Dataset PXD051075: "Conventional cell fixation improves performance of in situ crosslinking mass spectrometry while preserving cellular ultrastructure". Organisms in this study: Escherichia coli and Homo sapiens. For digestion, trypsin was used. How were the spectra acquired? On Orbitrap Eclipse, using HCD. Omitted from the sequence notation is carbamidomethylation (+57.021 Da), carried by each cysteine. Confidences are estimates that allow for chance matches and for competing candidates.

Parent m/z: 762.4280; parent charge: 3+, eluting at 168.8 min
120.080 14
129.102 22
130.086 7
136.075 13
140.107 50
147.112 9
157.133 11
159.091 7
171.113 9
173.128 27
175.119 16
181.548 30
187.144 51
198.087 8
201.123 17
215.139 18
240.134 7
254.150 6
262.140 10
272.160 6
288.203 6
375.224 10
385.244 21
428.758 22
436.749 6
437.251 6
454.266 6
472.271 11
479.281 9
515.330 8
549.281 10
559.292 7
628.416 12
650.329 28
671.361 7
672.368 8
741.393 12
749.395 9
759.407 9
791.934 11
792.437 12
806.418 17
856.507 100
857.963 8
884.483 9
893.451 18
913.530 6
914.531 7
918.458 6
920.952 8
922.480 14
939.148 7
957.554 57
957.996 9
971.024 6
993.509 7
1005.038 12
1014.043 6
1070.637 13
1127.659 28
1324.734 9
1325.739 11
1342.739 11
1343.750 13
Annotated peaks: 175.119 is y1+, 288.203 is y2+, 515.330 is y4+, 628.416 is y5+, 856.507 is y7+, 428.758 is y7++, 957.554 is y8+, 479.281 is y8++, 1070.637 is y9+, 1127.659 is y10+, 1342.739 is y13+, 857.963 is y17++, 201.123 is b2+, 385.244 is b3+, 472.271 is b4+, 759.407 is b7+, 436.749 is b8++, 1324.734 is y13-H2O+, 454.266 is b4-H2O+, 741.393 is b7-H2O+, 173.128 is a2+, 171.113 is internal GI, 187.144 is internal IT-CO, 215.139 is internal IT, 254.150 is internal K(prop)S-H2O, 272.160 is internal K(prop)S, 437.251 is b8++ isotope, 1325.739 is y13-H2O+ isotope, 1343.750 is y13+ isotope
Leading candidate: TVK(prop)SVGMIAGGTGITPMLQVIR, 90%
Chemical formula: C100H177N27O29S2 | Precursor mass error: -1.1 ppm | Intensity explained: 56% | Bonds covered: 15 of 21 | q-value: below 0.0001 | Taxon: Homo sapiens | Observed mass: 2284.262 Da